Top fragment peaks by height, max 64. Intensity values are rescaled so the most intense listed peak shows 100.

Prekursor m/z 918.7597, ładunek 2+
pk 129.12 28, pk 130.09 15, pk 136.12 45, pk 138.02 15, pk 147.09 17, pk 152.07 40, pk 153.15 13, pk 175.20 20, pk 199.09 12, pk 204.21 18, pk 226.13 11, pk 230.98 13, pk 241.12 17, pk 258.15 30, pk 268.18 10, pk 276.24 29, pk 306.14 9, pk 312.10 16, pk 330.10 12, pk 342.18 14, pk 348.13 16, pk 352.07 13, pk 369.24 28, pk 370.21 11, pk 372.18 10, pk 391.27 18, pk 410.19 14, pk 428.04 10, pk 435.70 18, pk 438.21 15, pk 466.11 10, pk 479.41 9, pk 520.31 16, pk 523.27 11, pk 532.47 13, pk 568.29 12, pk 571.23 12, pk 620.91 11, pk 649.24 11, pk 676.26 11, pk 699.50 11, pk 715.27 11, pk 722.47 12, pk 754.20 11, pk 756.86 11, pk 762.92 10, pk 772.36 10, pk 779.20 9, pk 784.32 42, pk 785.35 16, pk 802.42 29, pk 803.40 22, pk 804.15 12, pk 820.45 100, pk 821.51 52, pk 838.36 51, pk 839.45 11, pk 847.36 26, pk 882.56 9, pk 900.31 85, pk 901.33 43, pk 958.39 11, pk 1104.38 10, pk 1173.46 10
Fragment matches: none
Match: unidentified

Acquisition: This one is from Mus musculus. What were the spectra measured on? Orbitrap Fusion Lumos. The fragment scans are low resolution (about ±0.5 m/z).